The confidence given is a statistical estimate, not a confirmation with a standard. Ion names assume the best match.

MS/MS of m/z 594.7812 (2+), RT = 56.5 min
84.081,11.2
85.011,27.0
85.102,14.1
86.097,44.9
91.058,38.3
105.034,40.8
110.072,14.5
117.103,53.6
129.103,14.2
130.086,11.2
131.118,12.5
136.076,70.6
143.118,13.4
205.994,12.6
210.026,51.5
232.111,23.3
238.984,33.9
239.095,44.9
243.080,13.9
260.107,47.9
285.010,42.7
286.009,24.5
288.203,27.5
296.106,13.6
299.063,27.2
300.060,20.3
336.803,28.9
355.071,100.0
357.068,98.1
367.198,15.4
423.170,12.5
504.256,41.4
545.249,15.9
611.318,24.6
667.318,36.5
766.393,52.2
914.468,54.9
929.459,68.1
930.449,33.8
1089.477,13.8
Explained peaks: y3 = 367.20; y4 = 504.26; y5 = 667.32; y6 = 766.39; y7 = 929.46; y8 = 1089.48; y8^2+ = 545.25; b2 = 260.11; b3 = 423.17; y1-18 = 129.10; y1-17 = 130.09; a2 = 232.11; imm K-17 = 84.08; imm H = 110.07; imm Y = 136.08
Best candidate: VC[+57.0215]YVYHGYK, 0.99
Mods: carbamidomethylation on C2 | Formula: C56H77N13O14S | Error: +3.8 ppm | Intensity explained: 33% | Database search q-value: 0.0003 | Protein: Ribosomal protein L35A, putative (Tc00.1047053506559.470, Q4E581) | Measured neutral mass: 1187.548 Da | Order not fixed by the main ion series: G7-K9

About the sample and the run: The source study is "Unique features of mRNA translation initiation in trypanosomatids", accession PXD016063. Species in the dataset: Leishmania tarentolae and Trypanosoma cruzi strain CL Brener. The digestion used trypsin. Spectrometer: Q Exactive.